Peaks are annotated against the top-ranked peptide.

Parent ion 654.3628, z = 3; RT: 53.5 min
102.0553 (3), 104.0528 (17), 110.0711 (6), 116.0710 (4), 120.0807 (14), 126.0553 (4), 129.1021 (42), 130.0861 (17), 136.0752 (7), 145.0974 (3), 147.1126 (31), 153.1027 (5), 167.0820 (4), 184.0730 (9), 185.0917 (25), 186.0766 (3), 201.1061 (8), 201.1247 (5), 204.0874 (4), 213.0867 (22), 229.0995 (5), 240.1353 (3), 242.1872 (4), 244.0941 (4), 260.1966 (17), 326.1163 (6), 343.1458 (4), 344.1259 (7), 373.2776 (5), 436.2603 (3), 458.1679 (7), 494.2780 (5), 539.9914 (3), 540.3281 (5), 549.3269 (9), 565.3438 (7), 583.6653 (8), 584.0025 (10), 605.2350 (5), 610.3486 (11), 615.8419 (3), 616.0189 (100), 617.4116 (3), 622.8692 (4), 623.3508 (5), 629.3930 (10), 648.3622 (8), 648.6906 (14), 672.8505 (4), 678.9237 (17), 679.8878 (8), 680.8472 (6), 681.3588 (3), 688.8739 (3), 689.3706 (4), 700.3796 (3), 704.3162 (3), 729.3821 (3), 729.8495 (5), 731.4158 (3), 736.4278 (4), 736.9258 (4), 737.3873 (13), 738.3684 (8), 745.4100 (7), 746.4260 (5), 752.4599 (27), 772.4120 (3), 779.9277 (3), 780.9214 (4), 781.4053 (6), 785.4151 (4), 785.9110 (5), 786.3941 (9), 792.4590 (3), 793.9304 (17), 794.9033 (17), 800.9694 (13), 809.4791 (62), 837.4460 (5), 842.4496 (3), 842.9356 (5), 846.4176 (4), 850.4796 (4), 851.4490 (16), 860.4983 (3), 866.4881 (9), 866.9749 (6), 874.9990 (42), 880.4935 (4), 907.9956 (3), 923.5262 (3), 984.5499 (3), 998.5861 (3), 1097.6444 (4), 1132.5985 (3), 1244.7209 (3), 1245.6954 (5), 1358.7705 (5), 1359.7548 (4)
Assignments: 147.1126 = y1; 260.1966 = y2; 373.2776 = y3; 617.4116 = y5; 860.4983 = y7; 565.3438 = y9^2; 629.3930 = y10^2; 678.9237 = y11^2; 752.4599 = y12^2; 809.4791 = y13^2; 539.9914 = y13^3; 874.9990 = y14^2; 583.6653 = y14^3; 923.5262 = y15^2; 616.0189 = y15^3; 213.0867 = b2; 344.1259 = b3; 458.1679 = b4; 605.2350 = b5; 704.3162 = b6; 672.8505 = b11^2; 738.3684 = b12^2; 794.9033 = b13^2; 851.4490 = b14^2; 907.9956 = b15^2; 129.1021 = y1-H2O; 130.0861 = y1-NH3; 242.1872 = y2-H2O; 800.9694 = y13-NH3^2; 866.4881 = y14-NH3^2; 326.1163 = b3-H2O; 729.8495 = b12-NH3^2; 785.9110 = b13-H2O^2; 786.3941 = b13-NH3^2; 842.4496 = b14-H2O^2; 842.9356 = b14-NH3^2; 185.0917 = a2; 648.3622 = parent-H2O^3; 648.6906 = parent-NH3^3; 201.1061 = int PM-CO; 229.0995 = int PM; 244.0941 = int NE; 343.1458 = int PMN; 102.0553 = imm(E); 104.0528 = imm(M); 120.0807 = imm(F); 540.3281 = y13^3 iso1; 584.0025 = y14^3 iso1
Peptide matches: {"DPMNFVKRLNEMLLIK": 0.99}
Formula: C88H149N23O23S2
Theoretical neutral mass: 1960.0638 Da
Explained intensity: 72%
Backbone bonds with an ion: 13 of 15
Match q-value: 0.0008
Organism: Diaphorina citri
Order not fixed by the main ion series: R8-L9, N10-E11

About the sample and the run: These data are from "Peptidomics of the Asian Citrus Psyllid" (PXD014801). Material from Diaphorina citri was analysed. The study develops methods to extract endogenous peptides from the Asian citrus psyllid, the insect vector of the bacteria causing Huanglongbing, and describes its native peptidome with a focus on candidate neuropeptides. Phenol, chloroform/methanol and TCA/acetone extraction methods were compared. The peptides were analyzed without enzymatic digestion. The mass spectrometer was Orbitrap Fusion Lumos.